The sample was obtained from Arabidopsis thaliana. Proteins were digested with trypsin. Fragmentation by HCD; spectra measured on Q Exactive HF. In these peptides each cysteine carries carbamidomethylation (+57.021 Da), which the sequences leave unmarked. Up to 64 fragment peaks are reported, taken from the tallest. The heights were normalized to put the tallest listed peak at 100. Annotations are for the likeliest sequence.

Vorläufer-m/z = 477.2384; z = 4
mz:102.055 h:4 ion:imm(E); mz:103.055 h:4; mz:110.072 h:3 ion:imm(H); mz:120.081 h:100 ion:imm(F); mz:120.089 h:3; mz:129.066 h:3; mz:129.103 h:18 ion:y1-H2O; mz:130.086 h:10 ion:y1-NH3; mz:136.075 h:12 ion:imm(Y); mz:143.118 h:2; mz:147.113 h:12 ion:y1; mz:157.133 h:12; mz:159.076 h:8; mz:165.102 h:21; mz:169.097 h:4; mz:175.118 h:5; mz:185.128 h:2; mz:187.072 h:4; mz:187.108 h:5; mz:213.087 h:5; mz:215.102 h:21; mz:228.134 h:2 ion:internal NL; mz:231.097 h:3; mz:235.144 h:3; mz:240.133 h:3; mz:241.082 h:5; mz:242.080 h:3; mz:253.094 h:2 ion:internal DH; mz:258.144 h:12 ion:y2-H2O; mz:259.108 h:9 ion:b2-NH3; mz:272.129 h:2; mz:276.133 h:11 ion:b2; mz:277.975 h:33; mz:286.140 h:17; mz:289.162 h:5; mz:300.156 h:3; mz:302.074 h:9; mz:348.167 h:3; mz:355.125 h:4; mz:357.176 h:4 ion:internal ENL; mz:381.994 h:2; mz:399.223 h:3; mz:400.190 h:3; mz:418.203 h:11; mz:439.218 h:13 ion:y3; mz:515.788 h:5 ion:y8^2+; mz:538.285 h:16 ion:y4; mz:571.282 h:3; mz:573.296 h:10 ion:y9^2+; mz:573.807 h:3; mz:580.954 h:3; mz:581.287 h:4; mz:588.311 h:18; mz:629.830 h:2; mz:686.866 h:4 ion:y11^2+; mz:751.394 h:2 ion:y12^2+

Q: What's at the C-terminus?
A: K = lysine.

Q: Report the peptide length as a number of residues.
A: Residues: 15.

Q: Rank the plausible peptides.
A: FQEENLDHNKIVYEK
ID confidence: confident, 99%
Alternative assignments: none in contention

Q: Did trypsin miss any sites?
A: Number missed: 1, directly after K10.

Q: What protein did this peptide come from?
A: Probable aldo-keto reductase 4 (At1g60710, Q93ZN2), residues 238 to 252; it is shared, with other genes numbering 2.